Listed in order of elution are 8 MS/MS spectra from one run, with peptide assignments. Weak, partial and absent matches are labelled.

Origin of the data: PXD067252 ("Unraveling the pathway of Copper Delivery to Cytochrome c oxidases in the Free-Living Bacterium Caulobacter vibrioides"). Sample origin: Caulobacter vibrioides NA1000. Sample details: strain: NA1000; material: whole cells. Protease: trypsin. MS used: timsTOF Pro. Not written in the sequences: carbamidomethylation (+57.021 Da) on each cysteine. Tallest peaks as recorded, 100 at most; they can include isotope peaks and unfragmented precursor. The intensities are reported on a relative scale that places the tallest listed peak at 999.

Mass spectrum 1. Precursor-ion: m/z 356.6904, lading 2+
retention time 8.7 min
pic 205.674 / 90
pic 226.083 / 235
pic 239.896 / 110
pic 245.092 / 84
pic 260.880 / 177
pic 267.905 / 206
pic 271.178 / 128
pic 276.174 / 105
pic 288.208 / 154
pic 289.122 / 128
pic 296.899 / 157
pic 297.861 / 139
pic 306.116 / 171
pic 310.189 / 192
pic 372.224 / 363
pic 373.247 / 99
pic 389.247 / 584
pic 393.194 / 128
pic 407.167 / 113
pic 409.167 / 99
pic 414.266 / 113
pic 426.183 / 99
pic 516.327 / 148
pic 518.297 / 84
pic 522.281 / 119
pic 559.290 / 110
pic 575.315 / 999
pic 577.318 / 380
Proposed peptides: not identified

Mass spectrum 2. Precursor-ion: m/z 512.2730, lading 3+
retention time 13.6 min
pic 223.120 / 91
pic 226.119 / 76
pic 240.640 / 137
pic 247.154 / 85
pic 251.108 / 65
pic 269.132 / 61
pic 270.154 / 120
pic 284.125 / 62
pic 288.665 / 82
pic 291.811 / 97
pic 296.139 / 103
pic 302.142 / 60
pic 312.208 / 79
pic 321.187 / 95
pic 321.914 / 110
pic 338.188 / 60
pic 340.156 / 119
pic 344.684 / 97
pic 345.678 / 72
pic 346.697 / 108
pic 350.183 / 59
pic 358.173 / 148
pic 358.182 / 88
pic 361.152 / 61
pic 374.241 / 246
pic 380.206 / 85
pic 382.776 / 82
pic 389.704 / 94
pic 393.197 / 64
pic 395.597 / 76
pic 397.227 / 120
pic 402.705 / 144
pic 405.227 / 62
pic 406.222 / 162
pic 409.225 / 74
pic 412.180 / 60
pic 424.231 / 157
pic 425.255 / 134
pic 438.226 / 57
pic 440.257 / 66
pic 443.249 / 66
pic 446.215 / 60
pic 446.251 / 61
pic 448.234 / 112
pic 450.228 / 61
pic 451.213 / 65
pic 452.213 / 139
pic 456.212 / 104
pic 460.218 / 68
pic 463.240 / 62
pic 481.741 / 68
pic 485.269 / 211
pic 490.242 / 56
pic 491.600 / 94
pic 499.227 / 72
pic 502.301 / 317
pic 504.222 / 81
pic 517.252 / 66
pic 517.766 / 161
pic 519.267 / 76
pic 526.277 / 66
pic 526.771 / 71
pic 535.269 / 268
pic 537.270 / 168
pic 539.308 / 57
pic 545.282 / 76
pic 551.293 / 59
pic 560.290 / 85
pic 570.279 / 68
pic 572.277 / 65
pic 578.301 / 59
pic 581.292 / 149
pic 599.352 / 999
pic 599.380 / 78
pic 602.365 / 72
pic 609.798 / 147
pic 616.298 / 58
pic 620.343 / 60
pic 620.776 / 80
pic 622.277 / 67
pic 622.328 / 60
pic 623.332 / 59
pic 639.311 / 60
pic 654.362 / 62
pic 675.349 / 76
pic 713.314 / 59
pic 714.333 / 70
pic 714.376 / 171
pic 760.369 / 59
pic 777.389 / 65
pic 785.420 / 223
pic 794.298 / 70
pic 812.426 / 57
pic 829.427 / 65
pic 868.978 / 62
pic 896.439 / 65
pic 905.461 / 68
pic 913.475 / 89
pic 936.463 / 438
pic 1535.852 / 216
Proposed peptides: none found

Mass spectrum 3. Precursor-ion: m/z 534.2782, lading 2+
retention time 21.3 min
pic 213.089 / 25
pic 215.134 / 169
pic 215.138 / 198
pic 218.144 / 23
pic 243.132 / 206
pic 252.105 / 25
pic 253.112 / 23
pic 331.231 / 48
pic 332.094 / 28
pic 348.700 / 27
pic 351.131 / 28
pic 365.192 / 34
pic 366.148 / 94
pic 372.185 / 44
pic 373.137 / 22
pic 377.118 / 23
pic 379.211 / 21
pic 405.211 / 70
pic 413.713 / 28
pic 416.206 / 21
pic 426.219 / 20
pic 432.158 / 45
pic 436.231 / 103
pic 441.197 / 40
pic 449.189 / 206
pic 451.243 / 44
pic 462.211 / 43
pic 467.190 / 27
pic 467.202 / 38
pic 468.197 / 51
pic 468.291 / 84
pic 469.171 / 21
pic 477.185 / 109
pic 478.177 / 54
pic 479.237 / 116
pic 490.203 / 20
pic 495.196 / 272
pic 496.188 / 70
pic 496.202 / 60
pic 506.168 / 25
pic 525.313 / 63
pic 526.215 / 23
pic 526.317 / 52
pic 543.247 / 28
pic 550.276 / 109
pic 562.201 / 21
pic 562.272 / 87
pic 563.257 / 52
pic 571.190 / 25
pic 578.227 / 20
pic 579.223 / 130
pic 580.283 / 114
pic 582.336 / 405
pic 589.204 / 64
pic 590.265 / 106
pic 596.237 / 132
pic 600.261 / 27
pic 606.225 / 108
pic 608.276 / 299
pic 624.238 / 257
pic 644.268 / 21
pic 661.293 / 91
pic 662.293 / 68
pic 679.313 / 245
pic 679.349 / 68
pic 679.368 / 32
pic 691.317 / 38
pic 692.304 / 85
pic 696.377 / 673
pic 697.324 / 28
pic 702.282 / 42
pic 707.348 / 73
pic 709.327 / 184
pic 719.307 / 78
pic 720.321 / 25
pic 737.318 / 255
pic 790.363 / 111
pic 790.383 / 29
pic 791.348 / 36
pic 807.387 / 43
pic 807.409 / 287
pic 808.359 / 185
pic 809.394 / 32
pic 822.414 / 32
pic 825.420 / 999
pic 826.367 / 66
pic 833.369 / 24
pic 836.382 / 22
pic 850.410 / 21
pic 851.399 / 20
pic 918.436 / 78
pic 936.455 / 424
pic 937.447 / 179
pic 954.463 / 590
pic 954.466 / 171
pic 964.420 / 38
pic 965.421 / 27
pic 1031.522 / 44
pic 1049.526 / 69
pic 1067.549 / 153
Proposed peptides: unidentified

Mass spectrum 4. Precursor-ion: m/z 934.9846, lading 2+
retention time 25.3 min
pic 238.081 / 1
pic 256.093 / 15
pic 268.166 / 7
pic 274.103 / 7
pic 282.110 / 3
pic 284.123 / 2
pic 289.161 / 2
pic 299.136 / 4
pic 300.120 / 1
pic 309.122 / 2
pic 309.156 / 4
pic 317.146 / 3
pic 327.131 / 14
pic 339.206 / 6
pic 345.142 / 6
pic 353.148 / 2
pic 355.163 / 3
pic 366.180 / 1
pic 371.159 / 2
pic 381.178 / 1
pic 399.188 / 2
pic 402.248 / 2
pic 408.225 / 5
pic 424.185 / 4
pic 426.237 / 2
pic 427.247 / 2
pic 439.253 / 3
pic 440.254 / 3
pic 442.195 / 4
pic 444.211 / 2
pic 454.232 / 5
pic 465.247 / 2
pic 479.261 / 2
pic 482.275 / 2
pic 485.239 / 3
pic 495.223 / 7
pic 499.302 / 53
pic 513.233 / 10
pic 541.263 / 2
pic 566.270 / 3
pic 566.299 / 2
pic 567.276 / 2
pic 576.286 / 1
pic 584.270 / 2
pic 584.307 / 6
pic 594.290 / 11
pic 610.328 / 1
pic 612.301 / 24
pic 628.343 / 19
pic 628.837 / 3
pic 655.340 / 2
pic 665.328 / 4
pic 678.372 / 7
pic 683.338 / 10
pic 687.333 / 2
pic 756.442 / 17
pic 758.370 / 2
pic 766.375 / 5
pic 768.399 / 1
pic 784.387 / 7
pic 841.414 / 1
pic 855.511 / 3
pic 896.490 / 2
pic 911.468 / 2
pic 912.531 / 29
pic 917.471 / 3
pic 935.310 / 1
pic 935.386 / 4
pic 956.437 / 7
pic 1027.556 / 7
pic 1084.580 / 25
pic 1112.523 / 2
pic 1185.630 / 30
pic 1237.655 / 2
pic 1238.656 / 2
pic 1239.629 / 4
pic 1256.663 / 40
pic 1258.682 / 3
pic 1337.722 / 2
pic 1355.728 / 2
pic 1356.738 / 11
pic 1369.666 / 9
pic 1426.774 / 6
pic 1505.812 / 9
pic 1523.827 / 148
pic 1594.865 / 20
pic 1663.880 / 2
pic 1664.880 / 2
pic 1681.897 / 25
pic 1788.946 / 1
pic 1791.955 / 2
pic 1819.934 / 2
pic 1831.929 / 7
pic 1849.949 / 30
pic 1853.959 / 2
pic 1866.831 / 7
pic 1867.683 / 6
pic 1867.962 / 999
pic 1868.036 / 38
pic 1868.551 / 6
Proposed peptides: not identified
A peptide near this m/z would explain some peaks: GESAPAVATGDGVKEPLNR, charge 2, m/z 934.48; its peaks: b3 274.103, y2 289.161, b4 345.142, y3 402.248, b5 442.195, y4 499.302, b6 513.233, b7 612.301, y5 628.343, b8 683.338, b9 784.387, y8 912.531, b11 956.437, y9 1027.556, y10 1084.580, b13 1112.523, y11 1185.630, y12 1256.663, y13 1355.728, b15 1369.666, y14 1426.774, y15 1523.827, y16 1594.865, y17 1681.897

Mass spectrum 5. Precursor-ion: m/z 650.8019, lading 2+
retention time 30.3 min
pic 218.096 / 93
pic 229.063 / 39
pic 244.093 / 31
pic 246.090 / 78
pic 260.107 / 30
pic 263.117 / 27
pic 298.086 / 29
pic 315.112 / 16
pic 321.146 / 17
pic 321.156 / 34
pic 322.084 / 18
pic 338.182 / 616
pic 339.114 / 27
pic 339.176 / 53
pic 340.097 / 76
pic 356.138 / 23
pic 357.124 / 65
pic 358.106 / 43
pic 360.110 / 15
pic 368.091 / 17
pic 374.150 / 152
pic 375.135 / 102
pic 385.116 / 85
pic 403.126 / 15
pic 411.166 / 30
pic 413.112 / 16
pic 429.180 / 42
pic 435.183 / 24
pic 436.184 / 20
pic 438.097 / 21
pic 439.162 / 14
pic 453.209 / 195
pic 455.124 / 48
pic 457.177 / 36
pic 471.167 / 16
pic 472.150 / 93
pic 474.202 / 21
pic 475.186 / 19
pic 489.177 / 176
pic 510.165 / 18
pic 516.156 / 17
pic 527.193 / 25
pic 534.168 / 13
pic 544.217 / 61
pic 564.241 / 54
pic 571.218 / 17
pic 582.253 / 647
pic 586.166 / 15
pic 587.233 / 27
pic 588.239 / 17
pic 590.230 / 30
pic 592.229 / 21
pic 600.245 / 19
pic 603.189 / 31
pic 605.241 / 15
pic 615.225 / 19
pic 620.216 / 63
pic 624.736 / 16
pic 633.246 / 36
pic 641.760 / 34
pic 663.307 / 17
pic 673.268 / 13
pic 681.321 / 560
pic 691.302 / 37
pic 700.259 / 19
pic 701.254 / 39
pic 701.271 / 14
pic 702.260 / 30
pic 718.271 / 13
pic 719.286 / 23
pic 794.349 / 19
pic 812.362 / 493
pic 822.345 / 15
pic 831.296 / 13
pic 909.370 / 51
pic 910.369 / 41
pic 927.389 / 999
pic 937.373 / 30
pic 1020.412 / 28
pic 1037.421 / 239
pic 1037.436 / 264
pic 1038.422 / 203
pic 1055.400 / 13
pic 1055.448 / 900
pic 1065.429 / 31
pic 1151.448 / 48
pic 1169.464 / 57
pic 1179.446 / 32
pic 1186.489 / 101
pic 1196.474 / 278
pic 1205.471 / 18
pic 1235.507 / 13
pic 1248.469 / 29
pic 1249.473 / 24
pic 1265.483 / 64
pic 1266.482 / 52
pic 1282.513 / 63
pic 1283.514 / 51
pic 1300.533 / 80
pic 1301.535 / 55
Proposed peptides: no confident match
A peptide near this m/z would explain some peaks: NMQDMVEDYR, charge 2, m/z 650.77; its peaks: b2 246.090, y2 338.182, b3 374.150, y3 453.209, b4 489.177, y4 582.253, b5 620.216, y5 681.321, b6 719.286, y6 812.362, y7 927.389, y8 1055.448, y9 1186.489

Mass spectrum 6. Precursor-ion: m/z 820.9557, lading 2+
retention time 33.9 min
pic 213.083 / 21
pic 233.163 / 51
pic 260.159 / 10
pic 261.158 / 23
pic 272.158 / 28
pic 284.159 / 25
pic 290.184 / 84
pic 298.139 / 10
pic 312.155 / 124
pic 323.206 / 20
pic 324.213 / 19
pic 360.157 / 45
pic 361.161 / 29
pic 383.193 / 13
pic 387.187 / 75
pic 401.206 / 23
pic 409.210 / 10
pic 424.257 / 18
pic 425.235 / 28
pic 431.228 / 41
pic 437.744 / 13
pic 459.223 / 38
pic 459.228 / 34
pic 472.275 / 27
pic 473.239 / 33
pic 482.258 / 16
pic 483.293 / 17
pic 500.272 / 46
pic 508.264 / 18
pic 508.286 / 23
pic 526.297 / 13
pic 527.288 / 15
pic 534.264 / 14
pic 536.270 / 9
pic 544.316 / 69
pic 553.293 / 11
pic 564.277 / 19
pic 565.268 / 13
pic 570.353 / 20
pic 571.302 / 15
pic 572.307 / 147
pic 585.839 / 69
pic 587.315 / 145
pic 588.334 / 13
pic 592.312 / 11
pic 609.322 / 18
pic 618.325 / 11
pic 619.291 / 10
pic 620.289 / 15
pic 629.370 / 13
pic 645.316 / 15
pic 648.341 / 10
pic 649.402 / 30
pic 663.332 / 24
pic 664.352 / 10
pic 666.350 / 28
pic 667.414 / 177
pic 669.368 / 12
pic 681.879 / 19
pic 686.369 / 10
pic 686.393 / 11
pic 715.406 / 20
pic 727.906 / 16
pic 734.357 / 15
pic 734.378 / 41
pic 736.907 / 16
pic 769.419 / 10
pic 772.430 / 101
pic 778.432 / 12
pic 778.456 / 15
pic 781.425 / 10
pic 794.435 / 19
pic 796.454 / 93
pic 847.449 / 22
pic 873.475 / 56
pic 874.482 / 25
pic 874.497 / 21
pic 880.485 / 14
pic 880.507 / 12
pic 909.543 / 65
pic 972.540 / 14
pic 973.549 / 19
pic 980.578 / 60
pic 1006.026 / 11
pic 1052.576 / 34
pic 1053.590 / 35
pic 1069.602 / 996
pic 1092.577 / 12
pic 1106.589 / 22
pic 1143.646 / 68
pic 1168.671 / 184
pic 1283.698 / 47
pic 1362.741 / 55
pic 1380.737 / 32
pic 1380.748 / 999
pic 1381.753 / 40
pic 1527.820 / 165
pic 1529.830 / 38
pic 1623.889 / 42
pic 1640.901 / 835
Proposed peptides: none found

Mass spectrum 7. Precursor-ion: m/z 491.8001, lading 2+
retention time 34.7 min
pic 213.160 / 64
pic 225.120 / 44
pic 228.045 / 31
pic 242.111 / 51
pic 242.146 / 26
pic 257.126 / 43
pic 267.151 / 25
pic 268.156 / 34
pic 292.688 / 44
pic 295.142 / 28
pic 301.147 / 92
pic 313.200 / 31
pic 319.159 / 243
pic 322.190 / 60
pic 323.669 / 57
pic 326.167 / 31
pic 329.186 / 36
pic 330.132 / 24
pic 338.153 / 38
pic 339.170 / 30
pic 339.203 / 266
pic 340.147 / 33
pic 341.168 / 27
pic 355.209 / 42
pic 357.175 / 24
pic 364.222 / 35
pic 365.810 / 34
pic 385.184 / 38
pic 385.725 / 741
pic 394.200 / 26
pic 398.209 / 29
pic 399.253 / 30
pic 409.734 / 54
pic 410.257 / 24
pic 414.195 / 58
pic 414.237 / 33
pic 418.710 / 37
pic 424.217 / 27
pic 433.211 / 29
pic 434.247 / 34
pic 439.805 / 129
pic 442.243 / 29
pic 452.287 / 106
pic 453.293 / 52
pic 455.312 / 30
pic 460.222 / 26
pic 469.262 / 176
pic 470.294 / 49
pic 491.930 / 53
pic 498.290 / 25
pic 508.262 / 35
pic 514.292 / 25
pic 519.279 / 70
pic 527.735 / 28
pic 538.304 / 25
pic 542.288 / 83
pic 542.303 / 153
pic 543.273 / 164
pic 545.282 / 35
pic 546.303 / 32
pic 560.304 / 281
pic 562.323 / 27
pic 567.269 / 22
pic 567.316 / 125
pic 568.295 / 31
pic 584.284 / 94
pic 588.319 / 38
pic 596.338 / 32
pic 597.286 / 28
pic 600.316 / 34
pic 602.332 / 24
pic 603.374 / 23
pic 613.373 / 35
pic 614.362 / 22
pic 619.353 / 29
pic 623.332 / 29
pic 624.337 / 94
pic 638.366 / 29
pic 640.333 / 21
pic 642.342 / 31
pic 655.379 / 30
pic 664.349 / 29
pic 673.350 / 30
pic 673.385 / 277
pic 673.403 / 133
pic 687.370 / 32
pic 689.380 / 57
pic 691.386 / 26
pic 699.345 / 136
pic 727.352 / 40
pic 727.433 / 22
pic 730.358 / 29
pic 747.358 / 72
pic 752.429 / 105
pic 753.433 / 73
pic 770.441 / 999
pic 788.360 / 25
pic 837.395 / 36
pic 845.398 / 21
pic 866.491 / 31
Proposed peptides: none found

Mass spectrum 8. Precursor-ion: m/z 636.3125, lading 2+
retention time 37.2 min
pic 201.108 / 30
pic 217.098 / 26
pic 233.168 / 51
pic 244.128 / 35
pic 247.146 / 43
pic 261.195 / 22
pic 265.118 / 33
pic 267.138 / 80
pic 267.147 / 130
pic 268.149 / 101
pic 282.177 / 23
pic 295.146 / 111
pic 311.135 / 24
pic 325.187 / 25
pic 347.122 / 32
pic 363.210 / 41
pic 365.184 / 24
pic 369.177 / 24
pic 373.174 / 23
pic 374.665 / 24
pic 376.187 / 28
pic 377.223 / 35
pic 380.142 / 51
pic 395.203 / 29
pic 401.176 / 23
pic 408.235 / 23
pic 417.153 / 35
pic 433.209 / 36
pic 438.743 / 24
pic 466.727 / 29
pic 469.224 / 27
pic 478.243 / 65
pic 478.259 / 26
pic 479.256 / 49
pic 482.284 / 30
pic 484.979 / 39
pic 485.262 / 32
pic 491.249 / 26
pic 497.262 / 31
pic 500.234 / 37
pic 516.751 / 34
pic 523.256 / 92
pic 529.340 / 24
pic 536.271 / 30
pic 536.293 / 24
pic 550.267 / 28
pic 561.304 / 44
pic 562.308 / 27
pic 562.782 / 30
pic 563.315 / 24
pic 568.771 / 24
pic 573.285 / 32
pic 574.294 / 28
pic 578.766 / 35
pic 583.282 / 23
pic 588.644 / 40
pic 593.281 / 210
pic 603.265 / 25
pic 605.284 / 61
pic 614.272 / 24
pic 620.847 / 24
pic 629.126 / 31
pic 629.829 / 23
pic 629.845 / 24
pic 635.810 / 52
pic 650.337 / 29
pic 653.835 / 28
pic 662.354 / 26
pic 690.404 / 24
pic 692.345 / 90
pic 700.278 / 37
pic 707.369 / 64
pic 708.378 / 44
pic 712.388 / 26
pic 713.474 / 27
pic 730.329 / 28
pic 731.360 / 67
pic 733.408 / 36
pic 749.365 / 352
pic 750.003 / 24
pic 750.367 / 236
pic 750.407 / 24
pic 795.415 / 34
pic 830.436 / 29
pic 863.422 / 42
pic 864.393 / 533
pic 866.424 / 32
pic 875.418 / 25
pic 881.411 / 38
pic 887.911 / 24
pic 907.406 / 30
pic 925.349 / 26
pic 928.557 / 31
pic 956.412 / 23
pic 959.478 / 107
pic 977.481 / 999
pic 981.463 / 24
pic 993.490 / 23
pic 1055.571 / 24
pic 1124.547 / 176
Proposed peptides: unknown